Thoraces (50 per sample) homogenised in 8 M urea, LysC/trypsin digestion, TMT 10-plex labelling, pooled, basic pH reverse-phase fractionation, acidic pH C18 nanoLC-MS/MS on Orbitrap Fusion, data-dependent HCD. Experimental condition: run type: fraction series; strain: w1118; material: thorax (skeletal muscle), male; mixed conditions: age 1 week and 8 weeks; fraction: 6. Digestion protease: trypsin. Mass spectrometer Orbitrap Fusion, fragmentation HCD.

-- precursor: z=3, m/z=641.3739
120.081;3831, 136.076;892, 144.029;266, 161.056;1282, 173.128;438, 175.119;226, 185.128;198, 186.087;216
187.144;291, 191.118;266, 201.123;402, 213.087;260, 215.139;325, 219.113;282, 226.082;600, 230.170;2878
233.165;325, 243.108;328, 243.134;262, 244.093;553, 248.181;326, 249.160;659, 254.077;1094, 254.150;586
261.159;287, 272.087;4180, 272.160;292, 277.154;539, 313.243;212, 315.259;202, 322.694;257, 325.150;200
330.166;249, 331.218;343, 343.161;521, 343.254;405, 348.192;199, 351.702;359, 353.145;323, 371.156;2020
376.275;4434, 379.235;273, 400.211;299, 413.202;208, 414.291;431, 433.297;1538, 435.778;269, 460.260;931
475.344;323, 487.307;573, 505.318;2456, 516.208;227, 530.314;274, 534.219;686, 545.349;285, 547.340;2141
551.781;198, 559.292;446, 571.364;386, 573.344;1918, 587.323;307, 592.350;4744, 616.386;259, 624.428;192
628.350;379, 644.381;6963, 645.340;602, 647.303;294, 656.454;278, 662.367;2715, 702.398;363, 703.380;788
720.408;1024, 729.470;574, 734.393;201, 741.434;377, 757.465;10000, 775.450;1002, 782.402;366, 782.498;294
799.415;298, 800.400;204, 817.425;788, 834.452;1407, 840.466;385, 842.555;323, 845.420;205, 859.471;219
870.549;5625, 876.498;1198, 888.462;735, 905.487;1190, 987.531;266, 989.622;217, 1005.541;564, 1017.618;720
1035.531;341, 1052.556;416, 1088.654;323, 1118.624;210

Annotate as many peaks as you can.
120.081: imm. F, 185.128: internal LA, 186.087: internal AN, 191.118: internal FA-CO, 215.139: internal EL-CO, 219.113: internal FA, 230.170: whole tag, 233.165: internal LF-CO, 243.108: internal NQ, 243.134: internal EL, 261.159: internal LF, 331.218: b(1)+, 351.702: y(4)-H2O++, 376.275: y(1)+, 460.260: b(2)+, 487.307: y(2)-H2O+, 505.318: y(2)+, 545.349: a(3)+, 573.344: b(3)+, 592.350: y(3)+, 616.386: a(4)+, 644.381: b(4)+, 702.398: y(4)-H2O+, 703.380: y(4)-NH3+, 720.408: y(4)+, 729.470: a(5)+, 757.465: b(5)+, 817.425: y(5)-NH3+, 834.452: y(5)+, 842.555: a(6)+, 870.549: b(6)+, 888.462: y(6)-NH3+, 905.487: y(6)+, 989.622: a(7)+, 1017.618: b(7)+, 1035.531: y(7)-NH3+, 1052.556: y(7)+, 1088.654: b(8)+

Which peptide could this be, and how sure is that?
#1 [TMT6plex]-TELALLFANQSEK[TMT6plex] 99%

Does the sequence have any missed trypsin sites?
No missed cleavages.